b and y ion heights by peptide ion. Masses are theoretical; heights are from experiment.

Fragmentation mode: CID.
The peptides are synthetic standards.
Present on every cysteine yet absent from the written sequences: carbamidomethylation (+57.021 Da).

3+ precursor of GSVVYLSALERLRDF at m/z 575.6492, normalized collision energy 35
166.086 (0.01) "y1"
219.111 (0.01) "y3++"
244.129 (0.04) "b3"
281.113 (0.01) "y2"
343.198 (0.08) "b4"
353.703 (0.01) "y5++"
418.225 (0.02) "y6++"
437.214 (0.01) "y3"
474.767 (0.03) "y7++"
506.261 (0.04) "b5"
510.285 (0.09) "y8++"
550.298 (0.01) "y4"
553.801 (0.12) "y9++"
588.325 (0.01) "b11++"
610.343 (0.17) "y10++"
619.345 (0.03) "b6"
644.867 (0.01) "b12++"
691.875 (0.65) "y11++"
706.377 (0.02) "b7"
706.399 (0.02) "y5"
722.917 (0.01) "b13++"
741.409 (1.00) "y12++"
777.414 (0.01) "b8"
780.431 (0.01) "b14++"
790.943 (0.24) "y13++"
834.459 (0.01) "y14++"
835.442 (0.01) "y6"
890.498 (0.01) "b9"
948.526 (0.01) "y7"
1019.541 (0.01) "b10"
1019.563 (0.01) "y8"
1106.595 (0.01) "y9"
1175.642 (0.01) "b11"

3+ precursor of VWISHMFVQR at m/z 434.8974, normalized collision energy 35
152.092 (0.01) "y2++"
175.119 (0.01) "y1"
201.627 (0.01) "y3++"
275.161 (0.01) "y4++"
286.155 (0.15) "b2"
303.178 (0.01) "y2"
312.169 (0.01) "b5++"
340.681 (0.01) "y5++"
377.689 (0.01) "b6++"
399.239 (0.02) "b3"
402.246 (0.05) "y3"
409.211 (0.07) "y6++"
451.223 (0.01) "b7++"
452.727 (0.07) "y7++"
486.271 (0.01) "b4"
500.757 (0.02) "b8++"
509.269 (1.00) "y8++"
549.314 (0.03) "y4"
564.787 (0.01) "b9++"
602.308 (0.28) "y9++"
623.330 (0.01) "b5"
680.355 (0.01) "y5"
754.370 (0.01) "b6"
817.414 (0.01) "y6"
901.439 (0.01) "b7"
904.446 (0.01) "y7"
1017.530 (0.01) "y8"

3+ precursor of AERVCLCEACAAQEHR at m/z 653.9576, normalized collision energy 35
201.087 (0.02) "b2"
221.114 (0.01) "y3++"
285.143 (0.03) "y4++"
308.647 (0.01) "b5++"
312.178 (0.30) "y2"
320.662 (0.09) "y5++"
356.180 (0.10) "y6++"
357.188 (0.08) "b3"
365.189 (0.03) "b6++"
436.196 (0.23) "y7++"
441.220 (0.31) "y3"
445.205 (0.11) "b7++"
456.257 (0.06) "b4"
471.714 (0.30) "y8++"
509.726 (0.37) "b8++"
536.235 (0.16) "y9++"
545.244 (0.38) "b9++"
569.279 (0.60) "y4"
616.251 (0.33) "y10++"
616.287 (0.33) "b5"
625.260 (0.23) "b10++"
640.316 (1.00) "y5"
660.778 (0.04) "b11++"
672.793 (0.06) "y11++"
696.297 (0.11) "b12++"
711.353 (0.83) "y6"
729.371 (0.37) "b6"
752.808 (0.05) "y12++"
760.326 (0.06) "b13++"
802.342 (0.08) "y13++"
824.847 (0.10) "b14++"
871.384 (0.87) "y7"
889.402 (0.20) "b7"
893.377 (0.41) "b15++"
942.421 (0.33) "y8"
1018.444 (0.29) "b8"
1071.464 (0.14) "y9"
1089.482 (0.44) "b9"
1231.494 (0.03) "y10"
1249.512 (0.08) "b10"
1320.549 (0.07) "b11"
1344.578 (0.01) "y11"
1391.586 (0.06) "b12"
1519.645 (0.02) "b13"
1648.688 (0.01) "b14"

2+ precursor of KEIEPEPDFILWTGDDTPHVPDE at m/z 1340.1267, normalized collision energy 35
459.209 (0.01) "y4"
500.271 (0.05) "b4"
596.267 (0.02) "y5"
597.324 (0.01) "b5"
656.345 (0.01) "b11++"
693.320 (0.05) "y6"
726.367 (0.08) "b6"
741.331 (0.01) "y13++"
749.385 (0.01) "b12++"
794.368 (0.06) "y7"
797.873 (0.01) "y14++"
823.420 (0.06) "b7"
828.419 (0.01) "b14++"
871.407 (0.01) "y15++"
909.395 (0.05) "y8"
938.447 (0.14) "b8"
977.447 (0.01) "y17++"
1024.422 (0.01) "y9"
1042.497 (0.01) "b18++"
1081.443 (0.06) "y10"
1085.515 (0.04) "b9"
1090.495 (0.04) "y19++"
1111.026 (0.49) "b19++"
1155.016 (0.01) "y20++"
1160.560 (1.00) "b20++"
1182.491 (0.11) "y11"
1198.599 (0.11) "b10"
1209.087 (0.01) "b21++"
1211.558 (0.01) "y21++"
1266.600 (0.22) "b22++"
1276.079 (0.02) "y22++"
1311.683 (0.12) "b11"
1368.570 (0.09) "y12"
1481.654 (0.09) "y13"
1497.762 (0.10) "b12"
1594.738 (0.06) "y14"
1598.810 (0.05) "b13"
1655.832 (0.01) "b14"
1741.807 (0.09) "y15"
1770.859 (0.08) "b15"
1856.834 (0.01) "y16"
1885.885 (0.09) "b16"
1953.886 (0.08) "y17"
1986.933 (0.07) "b17"

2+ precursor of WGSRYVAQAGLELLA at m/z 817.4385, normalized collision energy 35
316.223 (0.02) "y3"
331.140 (0.01) "b3"
445.266 (0.02) "y4"
487.241 (0.02) "b4"
510.257 (0.01) "b9++"
538.767 (0.01) "b10++"
558.350 (0.02) "y5"
595.309 (0.08) "b11++"
615.371 (0.04) "y6"
650.305 (0.05) "b5"
652.372 (0.10) "y12++"
659.831 (0.37) "b12++"
686.408 (0.16) "y7"
695.888 (0.03) "y13++"
716.373 (0.71) "b13++"
724.399 (0.01) "y14++"
749.373 (0.17) "b6"
772.915 (1.00) "b14++"
814.467 (0.01) "y8"
820.410 (0.01) "b7"
885.504 (0.07) "y9"
948.469 (0.14) "b8"
984.572 (0.02) "y10"
1019.506 (0.16) "b9"
1076.527 (0.04) "b10"
1147.636 (0.01) "y11"
1189.611 (0.10) "b11"
1303.737 (0.02) "y12"
1318.654 (0.10) "b12"
1390.769 (0.01) "y13"
1431.738 (0.04) "b13"
1447.790 (0.01) "y14"

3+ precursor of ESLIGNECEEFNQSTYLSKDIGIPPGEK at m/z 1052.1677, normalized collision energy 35
330.166 (0.07) "b3"
333.177 (0.03) "y3"
430.230 (0.04) "y4"
443.250 (0.12) "b4"
463.253 (0.01) "y9++"
500.271 (0.07) "b5"
527.282 (1.00) "y5"
527.301 (1.00) "y10++"
614.314 (0.10) "b6"
640.366 (0.04) "y6"
697.388 (0.16) "y7"
743.357 (0.07) "b7"
759.414 (0.12) "y14++"
802.930 (0.35) "y15++"
810.472 (0.12) "y8"
866.959 (0.10) "y16++"
903.388 (0.07) "b8"
923.981 (0.40) "y17++"
925.499 (0.30) "y9"
1032.430 (0.15) "b9"
1062.036 (0.05) "y19++"
1115.502 (0.04) "b19++"
1140.626 (0.09) "y11"
1173.016 (0.08) "b20++"
1229.558 (0.09) "b21++"
1253.710 (0.05) "y12"
1258.068 (0.01) "b22++"
1271.094 (0.34) "y22++"
1308.541 (0.08) "b11"
1328.116 (0.17) "y23++"
1363.137 (0.05) "b24++"
1411.663 (0.05) "b25++"
1416.773 (0.06) "y13"
1422.584 (0.01) "b12"
1440.174 (0.05) "b26++"
1469.711 (0.01) "y26++"
1504.695 (0.03) "b27++"
1517.821 (0.04) "y14"
1550.643 (0.03) "b13"
1604.853 (0.05) "y15"
1732.912 (0.04) "y16"
1738.722 (0.01) "b15"
1901.786 (0.01) "b16"

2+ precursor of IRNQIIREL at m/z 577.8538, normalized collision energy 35
261.145 (0.01) "y2"
270.192 (0.03) "b2"
313.193 (0.01) "b5++"
322.211 (0.01) "y5++"
384.235 (0.01) "b3"
386.240 (0.01) "y6++"
417.246 (0.05) "y3"
443.261 (0.01) "y7++"
447.785 (0.18) "b7++"
512.294 (0.17) "b4"
512.307 (0.17) "b8++"
521.312 (1.00) "y8++"
530.330 (0.05) "y4"
625.378 (0.07) "b5"
643.414 (0.04) "y5"
738.462 (0.09) "b6"
771.472 (0.03) "y6"
885.515 (0.11) "y7"
894.563 (0.01) "b7"
1023.606 (0.01) "b8"
1041.616 (0.01) "y8"

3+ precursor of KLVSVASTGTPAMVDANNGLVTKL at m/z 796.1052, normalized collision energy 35
242.186 (0.01) "b2"
260.197 (0.12) "y2"
287.202 (0.01) "y5++"
341.255 (0.01) "b3"
343.216 (0.01) "b7++"
361.245 (0.15) "y3"
422.250 (0.01) "b9++"
428.287 (0.02) "b4"
460.313 (0.17) "y4"
465.274 (0.01) "y9++"
521.301 (0.02) "b11++"
522.788 (0.01) "y10++"
527.355 (0.03) "b5"
556.819 (0.04) "b12++"
572.322 (0.08) "y11++"
573.397 (0.03) "y5"
598.392 (0.05) "b6"
622.339 (0.12) "b13++"
630.419 (0.07) "y6"
637.842 (0.04) "y12++"
671.874 (0.15) "b14++"
673.361 (0.02) "y13++"
685.424 (0.04) "b7"
721.887 (0.17) "y14++"
729.387 (0.13) "b15++"
744.461 (0.06) "y7"
764.906 (0.12) "b16++"
772.411 (0.02) "y15++"
786.472 (0.13) "b8"
821.927 (0.05) "b17++"
843.493 (0.03) "b9"
851.446 (0.03) "y17++"
858.504 (0.07) "y8"
878.949 (0.11) "b18++"
907.459 (0.07) "b19++"
929.541 (0.06) "y9"
930.480 (0.03) "y19++"
944.541 (0.14) "b10"
964.001 (0.25) "b20++"
1013.536 (0.71) "b21++"
1023.530 (0.01) "y21++"
1041.594 (0.01) "b11"
1044.568 (0.17) "y10"
1064.059 (1.00) "b22++"
1073.065 (0.03) "y22++"
1112.631 (0.03) "b12"
1128.107 (0.09) "b23++"
1129.607 (0.10) "y23++"
1143.637 (0.08) "y11"
1243.672 (0.04) "b13"
1274.677 (0.02) "y12"
1342.740 (0.02) "b14"
1345.714 (0.01) "y13"
1442.767 (0.01) "y14"

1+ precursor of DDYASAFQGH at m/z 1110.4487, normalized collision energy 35
341.157 (0.07) "y3"
394.124 (0.03) "b3"
465.162 (0.04) "b4"
488.225 (0.28) "y4"
552.194 (0.02) "b5"
559.262 (0.16) "y5"
623.231 (0.13) "b6"
646.294 (0.30) "y6"
717.331 (0.15) "y7"
770.299 (0.21) "b7"
880.395 (1.00) "y8"
898.358 (0.11) "b8"
955.379 (0.40) "b9"
995.422 (0.50) "y9"

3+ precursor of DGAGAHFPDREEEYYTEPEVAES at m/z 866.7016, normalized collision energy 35
244.093 (0.01) "b3"
255.109 (0.01) "b6++"
301.114 (0.01) "b4"
306.130 (0.02) "y3"
372.151 (0.01) "b5"
377.169 (0.01) "b8++"
405.198 (0.01) "y4"
509.210 (0.01) "b6"
534.241 (0.01) "y5"
577.255 (0.01) "b11++"
631.293 (0.25) "y6"
641.776 (0.02) "b12++"
656.279 (0.02) "b7"
706.297 (0.03) "b13++"
753.331 (0.02) "b8"
760.336 (0.06) "y7"
787.829 (0.11) "b14++"
869.361 (0.01) "b15++"
919.884 (0.05) "b16++"
923.387 (0.01) "y15++"
971.913 (0.01) "y16++"
984.406 (1.00) "b17++"
1024.447 (0.03) "y9"
1024.459 (0.03) "b10"
1032.932 (0.02) "b18++"
1045.447 (0.01) "y17++"
1097.453 (0.24) "b19++"
1146.988 (0.51) "b20++"
1149.495 (0.02) "y19++"
1153.502 (0.01) "b11"
1182.506 (0.39) "b21++"
1187.510 (0.01) "y10"
1213.525 (0.01) "y21++"
1242.035 (0.01) "y22++"
1247.027 (0.03) "b22++"
1282.545 (0.01) "b12"
1316.553 (0.01) "y11"
1411.587 (0.01) "b13"
1574.638 (0.01) "y13"
1574.651 (0.01) "b14"
1737.714 (0.01) "b15"
1967.804 (0.01) "b17"

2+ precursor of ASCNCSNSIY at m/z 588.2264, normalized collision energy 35
182.081 (0.32) "y1"
295.165 (0.10) "y2"
319.107 (0.05) "b3"
382.197 (0.14) "y3"
433.150 (0.05) "b4"
496.240 (0.22) "y4"
583.272 (0.02) "y5"
593.181 (0.05) "b5"
680.213 (0.12) "b6"
743.303 (0.08) "y6"
794.256 (0.15) "b7"
857.346 (0.05) "y7"
881.288 (0.26) "b8"
994.372 (1.00) "b9"
1104.408 (0.01) "y9"